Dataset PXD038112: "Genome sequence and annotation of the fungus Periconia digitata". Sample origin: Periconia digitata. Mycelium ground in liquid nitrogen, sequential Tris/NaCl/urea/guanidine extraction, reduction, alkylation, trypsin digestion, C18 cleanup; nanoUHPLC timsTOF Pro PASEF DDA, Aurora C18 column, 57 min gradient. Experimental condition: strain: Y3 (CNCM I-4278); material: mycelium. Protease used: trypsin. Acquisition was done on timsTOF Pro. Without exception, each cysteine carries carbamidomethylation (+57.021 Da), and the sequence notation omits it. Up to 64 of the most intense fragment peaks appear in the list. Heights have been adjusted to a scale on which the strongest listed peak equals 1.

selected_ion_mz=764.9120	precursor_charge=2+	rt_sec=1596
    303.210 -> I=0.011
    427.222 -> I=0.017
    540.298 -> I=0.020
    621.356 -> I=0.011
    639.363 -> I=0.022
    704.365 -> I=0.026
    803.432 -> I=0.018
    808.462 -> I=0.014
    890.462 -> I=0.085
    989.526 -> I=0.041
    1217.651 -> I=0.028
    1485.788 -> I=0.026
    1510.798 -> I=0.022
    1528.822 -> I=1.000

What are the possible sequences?
  TPLDLVSVTQGDKR (confidence 0.99)

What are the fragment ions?
| m/z | ion |
|---|---|
| 303.210 | y2 |
| 427.222 | b4 |
| 540.298 | b5 |
| 621.356 | b6-H2O |
| 639.363 | b6 |
| 704.365 | y6 |
| 803.432 | y7 |
| 890.462 | y8 |
| 989.526 | y9 |
| 1217.651 | y11 |
| 1528.822 | p |

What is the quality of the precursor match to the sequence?
The calculated m/z comes out at 764.9201, for an error of -10.6 ppm.

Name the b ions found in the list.
b4, b5 and b6.

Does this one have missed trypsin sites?
Total missed: 1 (after K13).